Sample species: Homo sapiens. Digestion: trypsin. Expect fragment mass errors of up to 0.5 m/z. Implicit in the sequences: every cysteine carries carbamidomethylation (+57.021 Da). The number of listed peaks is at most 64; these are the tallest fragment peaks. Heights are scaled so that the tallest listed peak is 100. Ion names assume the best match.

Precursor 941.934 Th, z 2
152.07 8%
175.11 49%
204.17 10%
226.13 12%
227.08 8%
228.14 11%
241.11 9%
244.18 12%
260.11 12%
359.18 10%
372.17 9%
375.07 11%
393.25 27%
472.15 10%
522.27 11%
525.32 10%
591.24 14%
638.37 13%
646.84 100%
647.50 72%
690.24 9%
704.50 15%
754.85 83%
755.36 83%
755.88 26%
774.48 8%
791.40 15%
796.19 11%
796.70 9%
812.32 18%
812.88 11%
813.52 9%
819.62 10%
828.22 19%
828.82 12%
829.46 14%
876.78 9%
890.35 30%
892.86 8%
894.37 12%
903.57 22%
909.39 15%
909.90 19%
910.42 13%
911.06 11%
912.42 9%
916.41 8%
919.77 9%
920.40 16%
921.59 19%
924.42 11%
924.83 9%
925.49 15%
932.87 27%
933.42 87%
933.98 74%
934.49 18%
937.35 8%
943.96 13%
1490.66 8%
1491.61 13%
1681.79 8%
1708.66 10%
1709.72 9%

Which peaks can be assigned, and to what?
175.11 is y1 +R; 393.25 is y3 +AF; 522.27 is y4 +E; 791.40 is y6 +IR; 920.40 is y7 +E; 525.32 is y8^2+ +E; 646.84 is y10^2+ +NE; 704.50 is y11^2+ +D; 754.85 is y12^2+ +T; 812.32 is y13^2+ +D; 260.11 is b2 +MK; 375.07 is b3 +D; 591.24 is b5 +TD; 1490.66 is b12; 1708.66 is b14 +AF; 774.48 is y6-NH3; 1491.61 is y12-NH3; 932.87 is parent-H2O^2+; 1709.72 is b14 iso1

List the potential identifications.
{"MKDTDNEEEIREAFR": "99%"}